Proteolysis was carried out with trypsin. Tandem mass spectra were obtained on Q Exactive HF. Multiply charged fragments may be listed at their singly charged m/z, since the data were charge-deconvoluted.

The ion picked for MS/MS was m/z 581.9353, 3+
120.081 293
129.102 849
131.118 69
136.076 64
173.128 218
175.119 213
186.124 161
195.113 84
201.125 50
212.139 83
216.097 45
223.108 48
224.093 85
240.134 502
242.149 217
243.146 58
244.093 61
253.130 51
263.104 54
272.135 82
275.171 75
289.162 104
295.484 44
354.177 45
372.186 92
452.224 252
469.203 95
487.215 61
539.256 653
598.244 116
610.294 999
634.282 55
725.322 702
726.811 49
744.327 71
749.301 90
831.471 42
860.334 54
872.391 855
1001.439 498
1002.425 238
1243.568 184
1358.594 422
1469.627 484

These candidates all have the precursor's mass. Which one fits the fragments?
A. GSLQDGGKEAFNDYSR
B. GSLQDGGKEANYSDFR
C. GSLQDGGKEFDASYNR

The answer is C.

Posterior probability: 99%
Peak identities: y1 (175.12); y2 (289.16); y3 (452.22); y4 (539.26); y5 (610.29); y6 (725.32); y7 (872.39); y8 (1001.44); y11 (1243.57); y12 (1358.59); b8^2 (372.19); y2-17 (272.14); y13-17 (1469.63); b3-18 (240.13); b7-17 (598.24); int SL-28 (173.13); int GK (186.12); int SL (201.13); int QD-28 (216.10); int LQ (242.15); int GGK (243.15); int QD (244.09); int FD (263.10); imm(F) (120.08); imm(Y) (136.08)